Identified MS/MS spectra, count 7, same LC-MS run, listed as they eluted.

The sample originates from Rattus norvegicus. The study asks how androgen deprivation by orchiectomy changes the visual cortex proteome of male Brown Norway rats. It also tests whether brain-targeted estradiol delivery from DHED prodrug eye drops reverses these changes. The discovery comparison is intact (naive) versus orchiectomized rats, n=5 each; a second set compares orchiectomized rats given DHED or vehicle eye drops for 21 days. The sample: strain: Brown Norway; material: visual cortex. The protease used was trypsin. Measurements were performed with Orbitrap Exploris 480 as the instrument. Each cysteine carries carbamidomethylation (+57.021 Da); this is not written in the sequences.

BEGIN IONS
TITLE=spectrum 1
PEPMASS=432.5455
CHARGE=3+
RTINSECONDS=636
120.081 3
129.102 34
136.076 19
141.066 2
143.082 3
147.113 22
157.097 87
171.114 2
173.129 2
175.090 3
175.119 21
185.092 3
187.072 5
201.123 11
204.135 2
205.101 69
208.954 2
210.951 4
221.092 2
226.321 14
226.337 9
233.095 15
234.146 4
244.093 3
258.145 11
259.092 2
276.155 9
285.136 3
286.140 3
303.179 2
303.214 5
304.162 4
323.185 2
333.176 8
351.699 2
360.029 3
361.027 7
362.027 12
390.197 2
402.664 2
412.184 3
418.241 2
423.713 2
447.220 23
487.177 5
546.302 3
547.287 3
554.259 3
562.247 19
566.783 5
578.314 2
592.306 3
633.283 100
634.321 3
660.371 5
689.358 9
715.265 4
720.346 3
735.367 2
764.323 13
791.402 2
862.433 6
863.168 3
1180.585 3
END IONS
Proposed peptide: YGEEKPSKSDR, high
Modified residues: none
From protein: Thiosulfate sulfurtransferase like domain containing 3 (Tstd3, A0ABK0LHM8)
Species: Rattus norvegicus
Ion assignments: y1 +R (175.119) | y5 (592.306) | y6 +P (689.358) | y10(2+) (566.783) | b2 +YG (221.092) | Imm-Y (136.076)
Probable second peptide in the scan: TMADGNEK, charge 2, m/z 433.19; its peaks: y1 (147.113) | b2 (233.095) | y2 (276.155) | y3 (390.197) | y4 (447.220) | y5 (562.247) | y6 (633.283) | y7 (764.323)

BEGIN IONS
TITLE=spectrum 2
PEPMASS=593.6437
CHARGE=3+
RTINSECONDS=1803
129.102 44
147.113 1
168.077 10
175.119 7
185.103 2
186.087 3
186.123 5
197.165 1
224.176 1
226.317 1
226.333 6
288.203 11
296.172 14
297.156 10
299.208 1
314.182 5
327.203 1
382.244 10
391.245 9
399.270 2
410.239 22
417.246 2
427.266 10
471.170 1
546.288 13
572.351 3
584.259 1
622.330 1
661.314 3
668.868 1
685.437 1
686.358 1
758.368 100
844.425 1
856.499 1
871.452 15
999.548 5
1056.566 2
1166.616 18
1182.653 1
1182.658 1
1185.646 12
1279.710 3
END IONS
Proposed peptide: QGEQGPPGATGNIATRPK, high
Modified residues: none
Ion assignments: y1 +K (147.113) | y5 (572.351) | y6 +I (685.437) | y8 +GN (856.499) | y12 (1182.658) | y13 +P (1279.710) | y14(2+) +G (668.868) | b2 +QG (186.087) | y1-18 (129.102) | b2-18 (168.077)
Probable second peptide in the scan: QGKIPDEELR, charge 2, m/z 592.82; its peaks: y1 (175.119) | y2 (288.203) | b3 (314.182) | y3 (417.246) | b4 (427.266) | y4 (546.288) | y5 (661.314) | y6 (758.368) | y7 (871.452) | y8 (999.548) | y9 (1056.566)

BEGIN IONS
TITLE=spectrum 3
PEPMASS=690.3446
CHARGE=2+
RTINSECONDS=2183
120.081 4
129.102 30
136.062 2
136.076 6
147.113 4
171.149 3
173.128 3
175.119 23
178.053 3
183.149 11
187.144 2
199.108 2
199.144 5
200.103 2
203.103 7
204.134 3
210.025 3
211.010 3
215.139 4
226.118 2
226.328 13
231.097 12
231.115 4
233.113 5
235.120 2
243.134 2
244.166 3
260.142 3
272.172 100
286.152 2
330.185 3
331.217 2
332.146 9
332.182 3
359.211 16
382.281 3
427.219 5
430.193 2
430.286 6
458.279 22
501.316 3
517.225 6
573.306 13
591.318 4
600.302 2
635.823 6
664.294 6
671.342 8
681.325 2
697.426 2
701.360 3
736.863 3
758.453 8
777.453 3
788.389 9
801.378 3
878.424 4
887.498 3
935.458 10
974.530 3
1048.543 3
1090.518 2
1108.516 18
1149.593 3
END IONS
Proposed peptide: TETLFSGKEDPR, very high
Modified residues: none
From protein: G protein-regulated inducer of neurite outgrowth 1 (Gprin1, A0A8I6AJM0)
Species: Rattus norvegicus
Ion assignments: y1 +R (175.119) | y2 +P (272.172) | y6 (701.360) | y7 +S (788.389) | y8 +F (935.458) | y9 +L (1048.543) | y10 +T (1149.593) | b2 +TE (231.097) | b3 +T (332.146) | b10 (1108.516) | b4-18 (427.219) | a2 (203.103) | internal-TL-28 (187.144) | internal-TL (215.139) | internal-GKED (430.193) | Imm-F (120.081)

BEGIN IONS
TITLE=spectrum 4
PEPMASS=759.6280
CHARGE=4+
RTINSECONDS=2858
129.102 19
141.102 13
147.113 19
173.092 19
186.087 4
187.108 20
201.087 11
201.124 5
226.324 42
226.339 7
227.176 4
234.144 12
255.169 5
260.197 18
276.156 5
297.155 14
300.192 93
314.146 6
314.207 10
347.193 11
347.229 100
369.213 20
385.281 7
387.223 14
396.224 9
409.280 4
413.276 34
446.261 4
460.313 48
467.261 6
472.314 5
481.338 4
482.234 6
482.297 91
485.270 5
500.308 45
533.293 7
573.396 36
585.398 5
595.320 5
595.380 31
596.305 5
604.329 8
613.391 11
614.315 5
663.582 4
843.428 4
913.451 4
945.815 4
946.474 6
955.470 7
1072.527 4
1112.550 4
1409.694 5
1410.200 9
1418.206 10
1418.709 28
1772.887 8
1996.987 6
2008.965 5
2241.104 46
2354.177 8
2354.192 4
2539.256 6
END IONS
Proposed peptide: AEPAQNALPFSHSAGDRTQGLSHASSAISK, high
Modified residues: none
From protein: Homer protein homolog 1 (Homer1, Q9Z214)
Species: Rattus norvegicus
Ion assignments: y1 +K (147.113) | y2 +S (234.144) | y3 +I (347.229) | y17(2+) (843.428) | y18 +S (1772.887) | y19(2+) +H (955.470) | y20 +S (1996.987) | y21(2+) +F (1072.527) | y22 +P (2241.104) | y23 +L (2354.192) | y25 +NA (2539.256) | y27(3+) +AQ (913.451) | y28(2+) +P (1418.206) | y28(3+) (945.815) | b2 +AE (201.087) | y1-18 (129.102) | y4-17(2+) (201.124) | y19-18(2+) (946.474) | y22-17(2+) (1112.550) | y28-17(2+) (1409.694) | a2 (173.092) | internal-PAQ (297.155) | internal-AQN (314.146) | internal-NALP (396.224) | internal-PAQNA (482.234) | internal-PAQNAL (595.320) | y28-17(2+) M+1 (1410.200) | y28(2+) M+1 (1418.709)

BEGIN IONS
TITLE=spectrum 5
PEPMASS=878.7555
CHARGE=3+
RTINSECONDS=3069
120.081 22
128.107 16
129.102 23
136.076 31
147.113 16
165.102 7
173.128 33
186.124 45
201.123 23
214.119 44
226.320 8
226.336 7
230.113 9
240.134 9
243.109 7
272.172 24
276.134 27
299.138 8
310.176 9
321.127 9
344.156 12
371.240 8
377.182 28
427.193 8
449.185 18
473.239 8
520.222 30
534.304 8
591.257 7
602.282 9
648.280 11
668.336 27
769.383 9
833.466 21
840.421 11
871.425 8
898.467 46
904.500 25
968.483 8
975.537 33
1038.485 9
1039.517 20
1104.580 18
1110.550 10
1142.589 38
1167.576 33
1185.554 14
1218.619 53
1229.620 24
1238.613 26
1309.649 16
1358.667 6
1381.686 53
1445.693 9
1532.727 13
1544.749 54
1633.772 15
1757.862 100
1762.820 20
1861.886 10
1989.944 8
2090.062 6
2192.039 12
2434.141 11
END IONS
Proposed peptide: VTGGQTTQVETSSESPFPAKEYYK, very high
Modified residues: none
From protein: Microtubule-associated protein 2 (Map2, P15146)
Species: Rattus norvegicus
Ion assignments: y1 +K (147.113) | y2 +Y (310.176) | y3 +Y (473.239) | y4 +E (602.282) | y7 +PAK (898.467) | y9 +PF (1142.589) | y10 +S (1229.620) | y11 +E (1358.667) | y12 +S (1445.693) | y13 +S (1532.727) | y14 +T (1633.772) | y15 +E (1762.820) | y16 +V (1861.886) | y17 +Q (1989.944) | y19 +TT (2192.039) | y22 +GGQ (2434.141) | b2 +VT (201.123) | y1-18 (129.102) | b3-18 (240.134) | a2 (173.128) | internal-GGQ (243.109) | internal-TGGQ (344.156) | Imm-F (120.081) | Imm-Y (136.076)

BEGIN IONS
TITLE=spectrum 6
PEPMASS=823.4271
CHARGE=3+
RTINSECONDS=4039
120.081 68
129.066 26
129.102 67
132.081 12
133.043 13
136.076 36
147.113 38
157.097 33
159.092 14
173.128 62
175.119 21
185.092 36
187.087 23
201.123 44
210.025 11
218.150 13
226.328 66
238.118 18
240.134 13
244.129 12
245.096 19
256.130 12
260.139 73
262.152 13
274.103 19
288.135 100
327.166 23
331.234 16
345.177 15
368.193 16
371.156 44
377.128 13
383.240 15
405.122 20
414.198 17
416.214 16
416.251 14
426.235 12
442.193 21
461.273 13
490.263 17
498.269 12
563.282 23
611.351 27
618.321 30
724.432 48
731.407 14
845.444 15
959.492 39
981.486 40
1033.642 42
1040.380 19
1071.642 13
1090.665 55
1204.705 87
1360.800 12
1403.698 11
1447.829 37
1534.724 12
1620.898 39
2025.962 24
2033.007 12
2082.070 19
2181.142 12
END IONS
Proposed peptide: TWVTSSADPVSEHGVSTSPVLLAK, high
Modified residues: none
From protein: Tankyrase 1 binding protein 1 (Tnks1bp1, D3ZF26)
Species: Rattus norvegicus
Ion assignments: y1 +K (147.113) | y2 +A (218.150) | y3 +L (331.234) | y11 (1071.642) | y16 (1620.898) | y21 (2082.070) | y22 +V (2181.142) | b2 +TW (288.135) | y1-18 (129.102) | y2-17 (201.123) | a2 (260.139) | internal-GVS (244.129) | internal-SAD (274.103) | internal-GVST (345.177) | internal-SADP (371.156) | Imm-W (159.092)

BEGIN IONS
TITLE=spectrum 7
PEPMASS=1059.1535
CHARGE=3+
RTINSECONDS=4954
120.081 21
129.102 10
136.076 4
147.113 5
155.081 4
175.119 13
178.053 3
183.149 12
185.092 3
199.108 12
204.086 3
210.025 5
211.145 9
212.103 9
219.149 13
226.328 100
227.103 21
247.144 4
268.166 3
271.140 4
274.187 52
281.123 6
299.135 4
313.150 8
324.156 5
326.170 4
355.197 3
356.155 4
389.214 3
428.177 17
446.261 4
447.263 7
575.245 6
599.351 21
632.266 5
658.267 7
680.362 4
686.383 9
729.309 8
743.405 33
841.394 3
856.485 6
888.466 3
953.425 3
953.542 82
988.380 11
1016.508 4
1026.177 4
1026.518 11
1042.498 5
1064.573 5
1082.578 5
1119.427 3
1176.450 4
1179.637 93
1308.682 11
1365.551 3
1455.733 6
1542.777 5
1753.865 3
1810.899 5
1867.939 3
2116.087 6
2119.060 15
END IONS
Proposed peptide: FVPSQDTEAGSDMGPGGSFEPEPLGSPLDVR, very high
Modified residues: none
From protein: Kelch repeat and BTB domain containing 11 (Kbtbd11, D4A5J1)
Species: Rattus norvegicus
Ion assignments: y1 +R (175.119) | y2 +V (274.187) | y3 +D (389.214) | y5 +PL (599.351) | y6 +S (686.383) | y7 +G (743.405) | y8 +L (856.485) | y9 +P (953.542) | y10 +E (1082.578) | y11 +P (1179.637) | y12 +E (1308.682) | y14 +SF (1542.777) | y17 +PGG (1753.865) | y18 +G (1810.899) | b2 +FV (247.144) | b13 (1365.551) | y10-18 (1064.573) | a2 (219.149) | internal-GP (155.081) | internal-PL-28 (183.149) | internal-PS (185.092) | internal-EP-28 (199.108) | internal-PL (211.145) | internal-GPG (212.103) | internal-EP (227.103) | internal-PLG (268.166) | internal-PGGS (299.135) | internal-PSQ (313.150) | internal-PEP (324.156) | internal-PLD (326.170) | internal-PLGS (355.197) | internal-PSQD (428.177) | internal-PGGSFE (575.245) | internal-PSQDTE (658.267) | Imm-F (120.081)